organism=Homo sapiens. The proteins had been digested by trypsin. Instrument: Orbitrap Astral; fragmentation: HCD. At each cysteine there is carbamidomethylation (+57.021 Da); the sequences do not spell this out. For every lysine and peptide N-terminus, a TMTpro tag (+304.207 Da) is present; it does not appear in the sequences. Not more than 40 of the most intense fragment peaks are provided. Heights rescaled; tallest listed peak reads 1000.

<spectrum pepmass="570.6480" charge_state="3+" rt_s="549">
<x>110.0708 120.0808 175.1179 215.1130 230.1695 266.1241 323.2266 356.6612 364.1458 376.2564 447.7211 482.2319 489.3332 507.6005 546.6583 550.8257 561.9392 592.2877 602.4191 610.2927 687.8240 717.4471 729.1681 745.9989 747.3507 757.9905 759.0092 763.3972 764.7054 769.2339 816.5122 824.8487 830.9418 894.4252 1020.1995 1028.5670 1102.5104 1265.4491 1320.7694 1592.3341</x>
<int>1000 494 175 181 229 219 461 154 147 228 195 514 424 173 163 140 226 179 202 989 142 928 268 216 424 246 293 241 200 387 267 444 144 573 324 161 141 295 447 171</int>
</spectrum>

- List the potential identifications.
  ALIDVFHQYSGR
Confidence: 0.99

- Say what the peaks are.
  175.1179,y1
482.2319,y4
610.2927,y5
747.3507,y6
894.4252,y7
447.7211,y7++
376.2564,b1
489.3332,b2
602.4191,b3
717.4471,b4
816.5122,b5
550.8257,b7++
215.1130,y2-NH3
592.2877,y5-H2O
266.1241,int HQ
110.0708,immonium H
120.0808,immonium F